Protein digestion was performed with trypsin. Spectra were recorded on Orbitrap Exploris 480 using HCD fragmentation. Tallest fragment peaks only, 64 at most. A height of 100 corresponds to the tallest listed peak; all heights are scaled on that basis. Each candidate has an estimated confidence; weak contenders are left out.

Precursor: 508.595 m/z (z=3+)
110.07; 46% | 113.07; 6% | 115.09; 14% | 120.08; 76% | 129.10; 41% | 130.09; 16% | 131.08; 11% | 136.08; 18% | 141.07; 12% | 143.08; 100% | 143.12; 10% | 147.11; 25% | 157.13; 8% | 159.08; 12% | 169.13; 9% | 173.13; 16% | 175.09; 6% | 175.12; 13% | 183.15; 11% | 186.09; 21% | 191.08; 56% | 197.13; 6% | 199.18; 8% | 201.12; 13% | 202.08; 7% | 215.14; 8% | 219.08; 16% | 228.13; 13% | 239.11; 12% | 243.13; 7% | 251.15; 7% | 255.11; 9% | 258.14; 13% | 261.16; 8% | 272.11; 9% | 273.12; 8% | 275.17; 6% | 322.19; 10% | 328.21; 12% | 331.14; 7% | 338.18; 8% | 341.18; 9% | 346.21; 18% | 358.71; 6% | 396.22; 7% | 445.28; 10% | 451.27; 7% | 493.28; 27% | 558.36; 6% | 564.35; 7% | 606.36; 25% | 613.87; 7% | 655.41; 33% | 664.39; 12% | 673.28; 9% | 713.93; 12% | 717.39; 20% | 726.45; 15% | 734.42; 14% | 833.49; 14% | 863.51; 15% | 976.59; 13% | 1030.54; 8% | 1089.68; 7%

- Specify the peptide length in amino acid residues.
  Peptide length = 14 residues.

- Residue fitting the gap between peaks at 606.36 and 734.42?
  The residue matching the gap of 128.06 is glutamine (Q), residue mass 128.06.

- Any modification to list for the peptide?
  Yes. What should be reported: carbamidomethylation on C5.

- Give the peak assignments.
    120.08 imm. F
  129.10 y1-H2O
  130.09 y1-NH3
  131.08 a2
  141.07 b2-H2O
  147.11 y1
  159.08 b2
  258.14 y2-NH3
  272.11 b3-H2O
  275.17 y2
  331.14 int C[Carbamidomethyl]GI
  346.21 y3
  493.28 y4
  606.36 y5
  673.28 b7-H2O
  717.39 y6-NH3
  734.42 y6
  833.49 y7

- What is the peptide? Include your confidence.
  1. GTMAC[Carbamidomethyl]GIVQIFAQK | 0.99
Probable second peptide in the scan: SMANSIVTHLLHAPIANLK (4+, m/z 508.29): b2 219.08, y4 445.28, y5 558.36, y6 655.41, y7 726.45, y8 863.51, y9 976.59, y10 1089.68